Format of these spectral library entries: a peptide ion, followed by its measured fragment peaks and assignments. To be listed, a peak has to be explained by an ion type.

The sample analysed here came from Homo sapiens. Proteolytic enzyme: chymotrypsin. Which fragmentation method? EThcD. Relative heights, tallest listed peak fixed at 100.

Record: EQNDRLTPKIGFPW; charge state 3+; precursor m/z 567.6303
(302.151 100) y2+,
(504.206 29) c4+,
(561.628 12) precursor-H2O+++,
(635.350 17) c11++,
(660.308 9) c5+,
(757.412 14) c13++,
(773.391 22) c6+,
(929.503 14) z8+,
(971.492 11) c8+,
(1042.585 8) z9+,
(1043.587 8) z9+ isotope,
(1058.603 14) y9+,
(1198.687 28) z10+,
(1269.695 21) c11+
Chance of being right: 0.99

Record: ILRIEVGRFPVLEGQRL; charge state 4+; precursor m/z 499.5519
(199.181 10) a2+,
(400.243 10) z3+,
(400.304 60) c3+,
(473.284 17) y4+,
(477.815 100) c8++,
(513.388 74) c4+,
(585.006 9) z15+++,
(586.308 41) z5+,
(599.845 19) z10++,
(602.326 15) y5+,
(622.700 12) z16+++,
(623.035 22) z16+++ isotope,
(627.712 40) c16+++,
(636.366 16) y11++,
(642.430 29) c5+,
(677.890 16) z12++,
(685.900 17) y12++,
(699.392 25) z6+,
(705.952 70) c12++,
(741.498 20) c6+,
(742.412 63) z13++,
(770.473 42) c13++,
(798.461 10) z7+,
(798.520 30) c7+,
(798.954 41) z14++,
(798.989 18) c14++,
(806.963 29) y14++,
(863.013 64) c15++,
(877.004 39) z15++,
(877.506 46) z15++ isotope,
(933.555 16) z16++,
(934.050 31) z16++ isotope,
(941.060 9) c16++,
(941.562 12) y16++,
(954.622 12) c8+,
(1042.581 93) z9+,
(1199.688 9) z10+H+,
(1256.711 9) z11+H+,
(1355.781 9) z12+H+,
(1484.822 28) z13+H+,
(1597.913 22) z14+H+
Chance of being right: 0.99

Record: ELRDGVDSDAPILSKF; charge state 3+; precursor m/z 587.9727
(278.163 8) z2+,
(294.182 9) y2+,
(381.214 10) y3+,
(416.263 100) c3+,
(478.280 8) z4+,
(494.298 10) y4+,
(529.743 9) b10++,
(531.290 39) c4+,
(591.364 10) z5+,
(687.380 41) c6+,
(734.871 12) b14++,
(752.383 16) z14++,
(752.885 17) z14++ isotope,
(759.454 47) z7+,
(798.916 8) b15++,
(802.407 53) c7+,
(807.430 72) c15++,
(889.439 66) c8+,
(961.513 40) z9+,
(977.531 11) y9+,
(1004.466 58) c9+,
(1076.540 32) z10+,
(1172.555 17) c11+,
(1232.631 23) z12+,
(1285.641 27) c12+,
(1347.657 83) z13+,
(1363.677 21) y13+,
(1398.724 26) c13+,
(1485.756 47) c14+,
(1504.768 10) z14+H+,
(1613.852 16) c15+,
(1614.856 30) y15-H2O+,
(1617.854 16) z15+H+
Chance of being right: 0.99